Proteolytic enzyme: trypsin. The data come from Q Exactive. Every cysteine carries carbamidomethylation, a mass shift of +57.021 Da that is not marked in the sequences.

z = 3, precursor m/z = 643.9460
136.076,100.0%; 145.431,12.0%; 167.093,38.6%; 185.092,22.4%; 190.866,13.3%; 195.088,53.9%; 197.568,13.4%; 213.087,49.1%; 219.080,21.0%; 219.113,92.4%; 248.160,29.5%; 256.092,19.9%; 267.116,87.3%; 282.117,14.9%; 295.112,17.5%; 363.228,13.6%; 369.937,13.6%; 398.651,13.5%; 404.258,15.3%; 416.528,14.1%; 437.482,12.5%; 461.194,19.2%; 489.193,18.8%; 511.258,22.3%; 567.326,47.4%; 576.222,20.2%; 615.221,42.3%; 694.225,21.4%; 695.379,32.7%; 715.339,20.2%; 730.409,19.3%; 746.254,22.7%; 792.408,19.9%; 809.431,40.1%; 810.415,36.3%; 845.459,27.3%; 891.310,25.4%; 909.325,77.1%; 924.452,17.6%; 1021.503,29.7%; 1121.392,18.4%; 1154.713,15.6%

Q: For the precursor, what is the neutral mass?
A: From (m/z − 1.00728) × 3 we get 1928.816 Da.

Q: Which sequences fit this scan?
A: YMGHSMSDPDNQYRTK (secure)

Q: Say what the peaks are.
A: 136.076 Imm-Y, 167.093 int. GH-CO, 185.092 int. DP-CO, 195.088 int. GH, 213.087 int. DP, 219.080 int. SM, 248.160 y2, 267.116 a2, 282.117 int. GHS, 295.112 b2, 404.258 y3, 461.194 a4, 489.193 b4, 511.258 y8 2+, 567.326 y4, 576.222 b5, 695.379 y5, 792.408 y6-NH3, 809.431 y6, 891.310 b8-H2O, 909.325 b8, 924.452 y7, 1021.503 y8, 1121.392 b10

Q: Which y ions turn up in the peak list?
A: y2, y3, y4, y5, y6, y7 and y8.

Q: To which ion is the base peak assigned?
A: The peak at m/z 136.076 belongs to Imm-Y, i.e. the immonium ion of tyrosine.

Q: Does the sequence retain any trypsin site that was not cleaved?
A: The count is 1, after R14.